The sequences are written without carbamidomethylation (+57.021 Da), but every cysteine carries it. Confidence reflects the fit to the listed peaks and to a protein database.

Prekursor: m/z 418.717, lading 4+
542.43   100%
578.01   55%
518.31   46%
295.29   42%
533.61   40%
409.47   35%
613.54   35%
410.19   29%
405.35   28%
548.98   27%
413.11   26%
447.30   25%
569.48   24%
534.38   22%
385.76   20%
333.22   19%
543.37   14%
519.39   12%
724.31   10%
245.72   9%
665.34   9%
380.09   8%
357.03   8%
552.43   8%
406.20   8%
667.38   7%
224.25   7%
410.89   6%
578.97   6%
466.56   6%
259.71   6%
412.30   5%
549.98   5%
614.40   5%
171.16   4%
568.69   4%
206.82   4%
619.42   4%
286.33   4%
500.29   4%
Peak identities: 542.43 y9++, 578.01 y10++, 518.31 b4+, 295.29 b5++, 409.47 b10+++, 613.54 b10++, 405.35 b3+, 548.98 b9++, 447.30 y4+, 385.76 y10+++, 333.22 y3+, 519.39 b4+ isotope, 406.20 b3+ isotope, 224.25 y4++, 259.71 b4++, 500.29 b4-H2O+
Peptide candidates:
  KFELAWHALENGEK	firm, 99%
Modifications: none; Molecular formula: C77H114N20O22; Share of listed intensity explained: 63%; Backbone bonds with an ion: 6 of 13; From protein: M18 family aminopeptidase (B2M23_19795, A0AAC9QXN0); Protein positions: 19-32; Neutral mass: 1670.839 Da

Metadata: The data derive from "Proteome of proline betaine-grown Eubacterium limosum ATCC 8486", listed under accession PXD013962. Organism(s): Eubacterium limosum. The sample: strain: ATCC 8486; material: cells; medium: defined medium with 50 mM proline betaine; treatment: growth substrate proline betaine. The peptides come from proteins digested with trypsin. Note that the instrument was Orbitrap Fusion. The fragment scans are low resolution (about ±0.5 m/z).